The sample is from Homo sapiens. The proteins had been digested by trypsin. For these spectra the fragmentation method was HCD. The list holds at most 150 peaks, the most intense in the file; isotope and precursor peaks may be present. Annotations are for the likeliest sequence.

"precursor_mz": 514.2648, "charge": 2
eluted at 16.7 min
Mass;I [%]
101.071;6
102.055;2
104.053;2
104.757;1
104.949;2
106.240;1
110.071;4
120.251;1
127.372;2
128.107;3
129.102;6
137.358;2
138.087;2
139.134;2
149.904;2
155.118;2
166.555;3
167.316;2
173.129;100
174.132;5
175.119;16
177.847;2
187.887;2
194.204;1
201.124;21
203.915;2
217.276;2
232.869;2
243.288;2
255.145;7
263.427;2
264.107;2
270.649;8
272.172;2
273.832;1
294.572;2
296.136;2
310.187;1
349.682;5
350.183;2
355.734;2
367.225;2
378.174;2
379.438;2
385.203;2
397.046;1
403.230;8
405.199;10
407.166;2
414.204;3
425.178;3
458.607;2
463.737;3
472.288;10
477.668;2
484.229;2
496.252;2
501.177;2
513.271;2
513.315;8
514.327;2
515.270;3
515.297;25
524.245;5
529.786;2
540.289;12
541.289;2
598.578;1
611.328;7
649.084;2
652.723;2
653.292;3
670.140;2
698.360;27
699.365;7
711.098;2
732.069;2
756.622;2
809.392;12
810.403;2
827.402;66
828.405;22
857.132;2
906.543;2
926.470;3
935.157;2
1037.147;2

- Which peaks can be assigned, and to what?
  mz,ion
173.13,a2
827.40,y7
698.36,y6
828.41,y7 isotope
201.12,b2
175.12,y1
540.29,y4
809.39,y7-H2O
405.20,y7-H2O++
270.65,y4++
403.23,y3
611.33,y5
699.37,y6 isotope
349.68,y6++
174.13,a2 isotope
110.07,H immonium
414.20,y7++
425.18,internal ESAH
926.47,y8
463.74,y8++
810.40,y7-H2O isotope
102.06,E immonium
296.14,internal SAH
541.29,y4 isotope
350.18,y6++ isotope

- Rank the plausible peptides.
  TVESAHVQ[Deamidated]R, confident

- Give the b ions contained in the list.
  b2.